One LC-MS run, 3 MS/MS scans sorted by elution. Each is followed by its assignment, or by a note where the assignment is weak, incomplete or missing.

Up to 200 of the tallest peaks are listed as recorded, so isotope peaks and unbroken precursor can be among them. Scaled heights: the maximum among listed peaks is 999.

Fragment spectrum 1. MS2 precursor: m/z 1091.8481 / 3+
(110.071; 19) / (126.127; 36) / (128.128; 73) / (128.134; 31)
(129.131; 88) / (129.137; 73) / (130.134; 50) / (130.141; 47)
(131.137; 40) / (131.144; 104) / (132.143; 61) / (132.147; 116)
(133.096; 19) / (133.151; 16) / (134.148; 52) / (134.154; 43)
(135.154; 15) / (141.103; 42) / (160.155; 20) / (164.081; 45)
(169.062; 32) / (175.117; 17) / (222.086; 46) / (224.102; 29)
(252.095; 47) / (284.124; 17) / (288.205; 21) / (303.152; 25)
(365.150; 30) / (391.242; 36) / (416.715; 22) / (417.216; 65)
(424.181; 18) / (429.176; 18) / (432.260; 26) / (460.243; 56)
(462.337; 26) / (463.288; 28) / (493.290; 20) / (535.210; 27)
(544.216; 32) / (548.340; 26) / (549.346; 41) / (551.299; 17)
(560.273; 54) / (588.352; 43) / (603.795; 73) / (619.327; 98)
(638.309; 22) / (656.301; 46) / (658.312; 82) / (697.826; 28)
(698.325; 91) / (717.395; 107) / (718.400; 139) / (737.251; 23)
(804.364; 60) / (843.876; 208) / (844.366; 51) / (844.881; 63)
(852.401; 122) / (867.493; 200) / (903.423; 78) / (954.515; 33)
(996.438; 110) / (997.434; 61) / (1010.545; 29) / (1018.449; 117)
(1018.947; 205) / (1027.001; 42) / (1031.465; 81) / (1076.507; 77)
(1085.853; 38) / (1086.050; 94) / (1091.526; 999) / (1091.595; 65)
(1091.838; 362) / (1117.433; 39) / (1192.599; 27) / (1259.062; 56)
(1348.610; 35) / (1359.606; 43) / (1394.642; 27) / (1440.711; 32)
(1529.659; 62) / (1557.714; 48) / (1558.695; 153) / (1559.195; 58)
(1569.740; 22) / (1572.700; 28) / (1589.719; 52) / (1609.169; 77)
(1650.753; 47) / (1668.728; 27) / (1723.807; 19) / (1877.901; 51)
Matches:
* [+304.2071]-STFVQSPADAC[+57.0215]TPPDTSSASEDEGSLRR picked at isotope +1 (prob. 90%)
Matched intensity: 41%
Bond coverage: 12 of 27
Protein match: Disco-interacting protein 2 homolog B (DIP2B, Q9P265)
Neutral mass: 3272.522 Da (M+1 peak)
Fragment ions:
y1 +R: 175.12
y5: 588.35
y6 +E: 717.40
y7^2 +D: 416.72
y10^2 +ASE: 560.27
y11^2 +S: 603.80
y13 +TS: 1394.64
y13^2: 697.83
y16^2 +PPD: 852.40
y19^2 +AC[+57.0215]T: 1018.45
b2 +[+304.2071]-ST: 493.29
b5 +FVQ: 867.49
b6 +S: 954.52
b12: 1569.74
y9-NH3: 1031.47
y12-H2O^2: 638.31
y15-NH3: 1589.72
y16-NH3^2: 843.88
prec-NH3^3: 1085.85
int PAD: 284.12
tag reporter: 126.13
tag reporter: 128.13
tag reporter: 128.13
tag reporter: 129.13
tag reporter: 129.14
tag reporter: 130.13
tag reporter: 130.14
tag reporter: 131.14
tag reporter: 131.14
tag reporter: 132.14
tag reporter: 132.15
tag reporter: 133.15
tag reporter: 134.15
tag reporter: 134.15
tag reporter: 135.15
y7^2 isotope: 417.22
y13^2 isotope: 698.33
y6 isotope: 718.40
y19^2 isotope: 1018.95

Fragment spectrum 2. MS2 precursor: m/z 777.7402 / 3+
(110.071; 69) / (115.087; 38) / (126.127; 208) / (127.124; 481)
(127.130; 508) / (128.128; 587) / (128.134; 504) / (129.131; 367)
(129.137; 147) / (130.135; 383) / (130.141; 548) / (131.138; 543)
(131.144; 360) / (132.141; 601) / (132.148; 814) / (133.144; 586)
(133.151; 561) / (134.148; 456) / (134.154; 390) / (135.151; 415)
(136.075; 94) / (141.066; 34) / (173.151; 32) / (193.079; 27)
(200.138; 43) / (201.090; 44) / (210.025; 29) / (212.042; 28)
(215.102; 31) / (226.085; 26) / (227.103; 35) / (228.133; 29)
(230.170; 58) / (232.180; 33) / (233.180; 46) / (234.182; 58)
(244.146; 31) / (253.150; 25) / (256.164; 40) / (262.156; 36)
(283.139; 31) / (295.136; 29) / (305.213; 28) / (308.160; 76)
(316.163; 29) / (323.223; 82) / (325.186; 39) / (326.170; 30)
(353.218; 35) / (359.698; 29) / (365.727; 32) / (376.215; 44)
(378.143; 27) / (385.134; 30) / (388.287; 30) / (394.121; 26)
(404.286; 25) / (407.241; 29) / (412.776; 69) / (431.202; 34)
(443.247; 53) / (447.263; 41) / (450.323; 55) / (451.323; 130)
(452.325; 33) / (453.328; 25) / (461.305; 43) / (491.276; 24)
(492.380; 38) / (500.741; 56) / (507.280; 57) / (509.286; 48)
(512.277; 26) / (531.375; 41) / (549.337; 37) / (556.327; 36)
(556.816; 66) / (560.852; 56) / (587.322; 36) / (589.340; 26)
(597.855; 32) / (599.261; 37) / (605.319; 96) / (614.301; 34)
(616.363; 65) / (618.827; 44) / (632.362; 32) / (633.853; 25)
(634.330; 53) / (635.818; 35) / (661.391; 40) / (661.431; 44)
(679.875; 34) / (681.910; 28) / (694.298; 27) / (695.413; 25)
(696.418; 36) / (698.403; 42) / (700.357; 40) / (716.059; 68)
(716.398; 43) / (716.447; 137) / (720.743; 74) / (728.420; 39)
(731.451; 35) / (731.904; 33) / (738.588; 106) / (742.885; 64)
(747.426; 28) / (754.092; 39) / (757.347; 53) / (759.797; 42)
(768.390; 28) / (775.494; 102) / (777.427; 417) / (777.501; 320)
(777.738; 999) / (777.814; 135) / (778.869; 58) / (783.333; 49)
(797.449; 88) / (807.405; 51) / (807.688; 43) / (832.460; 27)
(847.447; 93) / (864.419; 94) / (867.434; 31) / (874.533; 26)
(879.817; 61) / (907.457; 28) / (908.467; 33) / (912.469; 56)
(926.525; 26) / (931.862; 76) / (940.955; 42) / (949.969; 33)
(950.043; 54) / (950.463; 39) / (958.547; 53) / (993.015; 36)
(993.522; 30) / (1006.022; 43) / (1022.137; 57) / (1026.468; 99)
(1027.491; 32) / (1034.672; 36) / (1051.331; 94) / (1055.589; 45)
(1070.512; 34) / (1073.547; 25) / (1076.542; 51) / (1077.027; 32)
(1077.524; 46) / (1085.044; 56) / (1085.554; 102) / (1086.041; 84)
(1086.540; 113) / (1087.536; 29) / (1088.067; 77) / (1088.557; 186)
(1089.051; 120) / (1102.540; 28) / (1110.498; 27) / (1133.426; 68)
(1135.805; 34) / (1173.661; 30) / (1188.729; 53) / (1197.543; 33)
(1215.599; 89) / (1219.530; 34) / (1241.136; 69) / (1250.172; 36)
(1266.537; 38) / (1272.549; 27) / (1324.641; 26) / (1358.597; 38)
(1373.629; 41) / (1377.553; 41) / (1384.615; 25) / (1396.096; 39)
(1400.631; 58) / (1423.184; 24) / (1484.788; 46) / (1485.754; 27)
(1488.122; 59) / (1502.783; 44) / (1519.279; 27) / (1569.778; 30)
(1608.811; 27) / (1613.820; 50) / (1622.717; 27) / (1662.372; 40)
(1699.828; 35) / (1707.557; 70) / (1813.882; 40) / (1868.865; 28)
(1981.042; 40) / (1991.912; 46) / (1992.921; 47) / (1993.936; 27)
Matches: unassigned
Neutral mass: 2330.199 Da

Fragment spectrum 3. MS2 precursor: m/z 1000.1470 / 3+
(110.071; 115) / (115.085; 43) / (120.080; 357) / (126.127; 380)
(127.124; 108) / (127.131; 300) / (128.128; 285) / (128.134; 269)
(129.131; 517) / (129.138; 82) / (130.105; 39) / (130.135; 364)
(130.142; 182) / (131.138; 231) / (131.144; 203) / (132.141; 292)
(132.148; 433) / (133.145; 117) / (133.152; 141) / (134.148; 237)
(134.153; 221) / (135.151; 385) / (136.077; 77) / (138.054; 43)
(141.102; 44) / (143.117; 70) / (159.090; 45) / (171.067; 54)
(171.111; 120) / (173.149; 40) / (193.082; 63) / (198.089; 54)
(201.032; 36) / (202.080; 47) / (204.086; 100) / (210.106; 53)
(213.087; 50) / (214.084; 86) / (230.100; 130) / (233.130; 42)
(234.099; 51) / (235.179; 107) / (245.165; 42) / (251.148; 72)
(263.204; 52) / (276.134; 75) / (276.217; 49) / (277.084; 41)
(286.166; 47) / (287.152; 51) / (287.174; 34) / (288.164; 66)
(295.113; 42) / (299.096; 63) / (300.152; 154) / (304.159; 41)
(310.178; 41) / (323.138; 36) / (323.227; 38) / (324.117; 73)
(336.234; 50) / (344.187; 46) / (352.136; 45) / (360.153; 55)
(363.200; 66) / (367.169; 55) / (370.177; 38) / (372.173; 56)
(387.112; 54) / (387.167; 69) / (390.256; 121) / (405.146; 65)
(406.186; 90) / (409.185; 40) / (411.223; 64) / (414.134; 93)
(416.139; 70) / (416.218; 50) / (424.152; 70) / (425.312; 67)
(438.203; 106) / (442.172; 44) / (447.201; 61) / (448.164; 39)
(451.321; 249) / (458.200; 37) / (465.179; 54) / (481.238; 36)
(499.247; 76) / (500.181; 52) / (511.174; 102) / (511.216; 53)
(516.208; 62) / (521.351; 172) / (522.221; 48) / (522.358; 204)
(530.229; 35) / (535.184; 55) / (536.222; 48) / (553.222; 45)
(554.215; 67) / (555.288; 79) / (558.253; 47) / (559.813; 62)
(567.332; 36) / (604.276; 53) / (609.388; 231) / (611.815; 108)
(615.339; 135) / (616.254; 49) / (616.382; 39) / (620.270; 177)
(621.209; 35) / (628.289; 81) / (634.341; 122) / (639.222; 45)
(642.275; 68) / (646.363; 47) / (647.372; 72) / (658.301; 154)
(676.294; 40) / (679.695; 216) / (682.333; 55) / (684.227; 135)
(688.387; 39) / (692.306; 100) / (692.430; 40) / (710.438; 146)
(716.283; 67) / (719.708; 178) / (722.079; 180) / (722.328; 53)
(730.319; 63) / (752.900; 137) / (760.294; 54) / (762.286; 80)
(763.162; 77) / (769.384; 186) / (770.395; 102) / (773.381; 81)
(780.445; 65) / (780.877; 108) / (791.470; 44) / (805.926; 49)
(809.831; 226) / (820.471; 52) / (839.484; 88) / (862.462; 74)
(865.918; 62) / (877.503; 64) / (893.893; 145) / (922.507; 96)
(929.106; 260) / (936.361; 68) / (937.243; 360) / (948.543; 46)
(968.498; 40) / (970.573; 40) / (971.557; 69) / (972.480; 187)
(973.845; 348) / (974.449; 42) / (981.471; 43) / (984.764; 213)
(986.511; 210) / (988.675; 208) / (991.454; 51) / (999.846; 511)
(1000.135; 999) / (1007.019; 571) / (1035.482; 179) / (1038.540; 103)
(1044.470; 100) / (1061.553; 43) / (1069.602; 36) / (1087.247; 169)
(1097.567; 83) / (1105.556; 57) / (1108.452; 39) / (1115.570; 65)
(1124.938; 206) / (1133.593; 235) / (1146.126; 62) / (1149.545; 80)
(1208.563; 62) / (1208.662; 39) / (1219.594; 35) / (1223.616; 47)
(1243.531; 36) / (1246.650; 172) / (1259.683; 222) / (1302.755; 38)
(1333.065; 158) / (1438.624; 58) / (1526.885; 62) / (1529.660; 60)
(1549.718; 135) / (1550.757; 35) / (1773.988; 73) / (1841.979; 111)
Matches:
* AVEFQEAQAYADDNSLLFM[+15.9949]ETSAK[+304.2071] (prob. 99%)
Error: -1.6 ppm
Matched intensity: 34%
Bond coverage: 13 of 23
Protein match: Ras-related protein Rab-5C (RAB5C, P51148)
Neutral mass: 2997.419 Da
Fragment ions:
y1 +K[+304.2071]: 451.32
y2 +A: 522.36
y3 +S: 609.39
y4 +T: 710.44
y5 +E: 839.48
y6 +M[+15.9949]: 986.51
y7 +F: 1133.59
y8 +L: 1246.65
b2 +AV: 171.11
b3 +E: 300.15
b9: 974.45
b11 +YA: 1208.56
b13 +DD: 1438.62
y4-H2O: 692.43
y6-H2O: 968.50
y7-H2O: 1115.57
b5-NH3: 558.25
a2: 143.12
int ADDN: 416.14
int FM[+15.9949]E: 424.15
F immonium: 120.08
Y immonium: 136.08
tag reporter: 126.13
tag reporter: 127.12
tag reporter: 127.13
tag reporter: 128.13
tag reporter: 128.13
tag reporter: 129.13
tag reporter: 129.14
tag reporter: 130.14
tag reporter: 130.14
tag reporter: 131.14
tag reporter: 131.14
tag reporter: 132.14
tag reporter: 132.15
tag reporter: 133.15
tag reporter: 133.15
tag reporter: 134.15
tag reporter: 134.15
tag reporter: 135.15

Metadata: The origin of the sample is Homo sapiens. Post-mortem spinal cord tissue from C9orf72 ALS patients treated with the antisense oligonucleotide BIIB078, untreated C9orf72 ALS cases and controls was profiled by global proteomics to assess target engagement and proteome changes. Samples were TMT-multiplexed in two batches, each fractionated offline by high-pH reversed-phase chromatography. Sample details: run type: fraction series; material: spinal cord tissue; extract: high-pH reversed-phase peptide fraction; fraction: 49. The digestion used trypsin. Data were collected with HCD fragmentation on Orbitrap Astral.